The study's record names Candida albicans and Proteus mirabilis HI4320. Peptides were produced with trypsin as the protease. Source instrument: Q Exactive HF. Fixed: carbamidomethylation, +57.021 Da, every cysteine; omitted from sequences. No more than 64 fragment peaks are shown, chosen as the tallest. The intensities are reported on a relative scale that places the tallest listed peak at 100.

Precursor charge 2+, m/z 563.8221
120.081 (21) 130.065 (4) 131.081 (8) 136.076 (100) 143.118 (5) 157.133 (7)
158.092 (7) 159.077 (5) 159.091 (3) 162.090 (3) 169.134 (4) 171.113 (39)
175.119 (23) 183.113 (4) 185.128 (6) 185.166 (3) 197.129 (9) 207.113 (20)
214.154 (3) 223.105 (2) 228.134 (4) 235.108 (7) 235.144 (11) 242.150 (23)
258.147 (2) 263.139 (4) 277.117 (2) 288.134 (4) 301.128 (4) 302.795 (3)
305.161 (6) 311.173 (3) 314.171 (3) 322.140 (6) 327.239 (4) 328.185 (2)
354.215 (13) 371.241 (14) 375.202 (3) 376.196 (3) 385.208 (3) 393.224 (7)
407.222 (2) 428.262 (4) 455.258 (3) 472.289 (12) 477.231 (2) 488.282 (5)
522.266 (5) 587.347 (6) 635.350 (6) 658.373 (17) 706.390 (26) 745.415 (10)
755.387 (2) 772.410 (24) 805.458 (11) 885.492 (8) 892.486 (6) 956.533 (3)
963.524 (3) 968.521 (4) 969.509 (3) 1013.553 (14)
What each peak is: a2 at 143.118 | y1-NH3 at 158.092 | immonium W at 159.091 | b2 at 171.113 | y1 at 175.119 | a3 at 214.154 | b3 at 242.150 | y3-NH3 at 354.215 | y3 at 371.241 | y4-NH3 at 455.258 | y4 at 472.289 | y5 at 658.373 | y6-NH3 at 755.387 | y6 at 772.410 | y7 at 885.492 | y8 at 956.533 | y9 at 1013.553
Putative peptide: IGALNWTPVR (very strong)
Mods: none; Chemical formula: C52H83N15O13; Monoisotopic mass: 1125.6295 Da; Precursor mass error: +0.2 ppm; Cleavages seen: 8 of 9; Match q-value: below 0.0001; Species: Proteus mirabilis
Looks chimeric with: SAYVALEAFR, 2+, precursor 563.80. Ions: b2 at 159.077 | b3 at 322.140 | y3 at 393.224 | y4 at 522.266 | y5 at 635.350 | y6 at 706.390 | y7 at 805.458 | y8 at 968.521